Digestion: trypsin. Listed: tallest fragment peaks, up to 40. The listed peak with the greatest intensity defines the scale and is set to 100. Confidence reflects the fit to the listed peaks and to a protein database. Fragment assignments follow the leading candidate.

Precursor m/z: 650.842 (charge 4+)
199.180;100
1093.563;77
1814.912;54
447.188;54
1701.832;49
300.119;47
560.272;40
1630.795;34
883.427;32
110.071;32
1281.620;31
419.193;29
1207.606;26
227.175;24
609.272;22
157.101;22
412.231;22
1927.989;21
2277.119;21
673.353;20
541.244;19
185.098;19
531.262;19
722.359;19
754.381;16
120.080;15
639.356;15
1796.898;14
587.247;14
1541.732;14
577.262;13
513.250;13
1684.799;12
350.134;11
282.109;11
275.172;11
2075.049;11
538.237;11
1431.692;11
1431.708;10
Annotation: 275.172 -> y2+ +QK; 412.231 -> y3+ +H; 639.356 -> y5+ +NL; 754.381 -> y6+ +D; 883.427 -> y7+ +E; 1093.563 -> y9+ +PI; 1207.606 -> y10+ +N; 1431.692 -> y12+ +SH; 1630.795 -> y14+ +AQ; 1701.832 -> y15+ +A; 1814.912 -> y16+ +L; 1927.989 -> y17+ +I; 2075.049 -> y18+ +F; 2277.119 -> y20+ +SD; 227.175 -> b2+ +LI; 673.353 -> b6+; 1541.732 -> y13-H2O+; 1684.799 -> y15-NH3+; 1796.898 -> y16-H2O+; 199.180 -> a2+; 282.109 -> internal PSD-H2O; 300.119 -> internal PSD; 350.134 -> internal SDF; 447.188 -> internal PSDF; 560.272 -> internal PSDFI; 110.071 -> imm. H; 120.080 -> imm. F
Possible identities:
1) LIPSDFILAAQSHNPIEDNLHQK: 0.99
Mods: none
Molecular formula: C116H182N32O36
Calculated monoisotopic mass: 2599.3395 Da
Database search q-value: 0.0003